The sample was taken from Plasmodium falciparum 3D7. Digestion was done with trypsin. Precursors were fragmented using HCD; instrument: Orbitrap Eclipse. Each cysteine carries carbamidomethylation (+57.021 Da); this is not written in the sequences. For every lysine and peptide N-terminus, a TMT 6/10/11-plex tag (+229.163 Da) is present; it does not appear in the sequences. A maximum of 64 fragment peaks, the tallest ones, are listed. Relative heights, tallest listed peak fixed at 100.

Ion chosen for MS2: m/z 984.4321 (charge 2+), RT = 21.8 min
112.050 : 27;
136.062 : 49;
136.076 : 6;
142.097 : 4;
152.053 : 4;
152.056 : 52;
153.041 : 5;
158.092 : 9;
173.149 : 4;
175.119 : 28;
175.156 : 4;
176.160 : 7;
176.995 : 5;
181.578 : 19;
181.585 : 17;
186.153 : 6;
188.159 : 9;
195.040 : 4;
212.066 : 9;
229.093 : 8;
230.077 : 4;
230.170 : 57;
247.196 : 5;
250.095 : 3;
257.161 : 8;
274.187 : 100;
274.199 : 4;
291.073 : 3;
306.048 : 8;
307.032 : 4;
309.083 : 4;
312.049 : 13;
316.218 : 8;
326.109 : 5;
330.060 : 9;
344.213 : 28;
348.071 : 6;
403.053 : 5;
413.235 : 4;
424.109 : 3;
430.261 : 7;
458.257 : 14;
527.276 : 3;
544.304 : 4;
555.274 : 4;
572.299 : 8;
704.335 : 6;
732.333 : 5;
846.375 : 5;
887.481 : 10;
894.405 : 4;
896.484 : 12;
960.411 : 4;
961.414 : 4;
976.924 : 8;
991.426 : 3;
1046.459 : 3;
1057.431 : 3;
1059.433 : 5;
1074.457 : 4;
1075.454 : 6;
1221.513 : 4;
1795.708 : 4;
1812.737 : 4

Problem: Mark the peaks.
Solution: 175.12 y1 +R; 274.19 y2 +V; 894.41 y7; 344.21 b1 +N; 458.26 b2 +N; 572.30 b3 +N; 732.33 b4 +C; 846.38 b5 +N; 960.41 b6 +N; 1074.46 b7 +N; 158.09 y1-NH3; 257.16 y2-NH3; 991.43 y8-NH3; 555.27 b3-NH3; 1057.43 b7-NH3; 316.22 a1; 430.26 a2; 544.30 a3; 704.34 a4; 1046.46 a7; 136.08 immonium Y; 230.17 cleaved tag; 961.41 b6 M+1

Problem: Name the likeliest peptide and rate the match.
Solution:
1. NNNCNNNYNNNDVR (confidence 0.99)

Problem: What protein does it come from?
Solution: Uncharacterized protein (PF3D7_0703200, Q8IC38), residues 760 to 773.

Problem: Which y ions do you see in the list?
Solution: y1, y2 and y7.